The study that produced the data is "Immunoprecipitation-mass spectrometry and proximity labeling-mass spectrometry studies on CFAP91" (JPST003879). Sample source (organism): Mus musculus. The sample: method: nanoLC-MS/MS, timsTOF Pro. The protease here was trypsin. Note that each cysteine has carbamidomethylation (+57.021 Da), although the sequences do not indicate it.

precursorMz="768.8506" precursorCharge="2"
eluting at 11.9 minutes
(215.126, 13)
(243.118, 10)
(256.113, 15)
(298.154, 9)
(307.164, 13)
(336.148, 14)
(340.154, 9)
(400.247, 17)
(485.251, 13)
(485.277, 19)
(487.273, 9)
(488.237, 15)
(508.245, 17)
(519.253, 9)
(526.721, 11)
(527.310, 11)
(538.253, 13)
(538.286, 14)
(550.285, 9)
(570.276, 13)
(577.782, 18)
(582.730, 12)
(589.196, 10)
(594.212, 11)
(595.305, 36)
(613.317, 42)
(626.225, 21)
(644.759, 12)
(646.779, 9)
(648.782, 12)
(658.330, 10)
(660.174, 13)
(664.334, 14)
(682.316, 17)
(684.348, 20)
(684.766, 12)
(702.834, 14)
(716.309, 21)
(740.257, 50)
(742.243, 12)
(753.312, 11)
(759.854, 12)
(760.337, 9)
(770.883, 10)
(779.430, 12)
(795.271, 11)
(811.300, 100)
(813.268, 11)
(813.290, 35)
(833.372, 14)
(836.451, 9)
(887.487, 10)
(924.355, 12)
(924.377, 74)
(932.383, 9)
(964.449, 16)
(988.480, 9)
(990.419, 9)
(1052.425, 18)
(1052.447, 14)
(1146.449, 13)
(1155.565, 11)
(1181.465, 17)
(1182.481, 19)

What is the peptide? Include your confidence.
- ELLEQIANCCMR, high

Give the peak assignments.
mz,ion
485.251,b4
526.721,y8++
582.730,y9-NH3++
595.305,b5-H2O
613.317,b5
626.225,y4
740.257,y5
759.854,precursor-H2O++
760.337,precursor-NH3++
779.430,b7-H2O
811.300,y6
924.377,y7
1052.447,y8
1181.465,y9

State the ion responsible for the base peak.
At m/z 811.300: y6, corresponding to the last 6 residues (ANCCMR), charge 1+.

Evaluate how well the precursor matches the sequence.
m/z calculated: 768.8520. Resulting error: -1.8 ppm.

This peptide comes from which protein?
Intraflagellar transport protein 140 homolog (Ift140, E9PY46), residues 1191 to 1202 (shared; other genes: 1).

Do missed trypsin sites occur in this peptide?
No, none.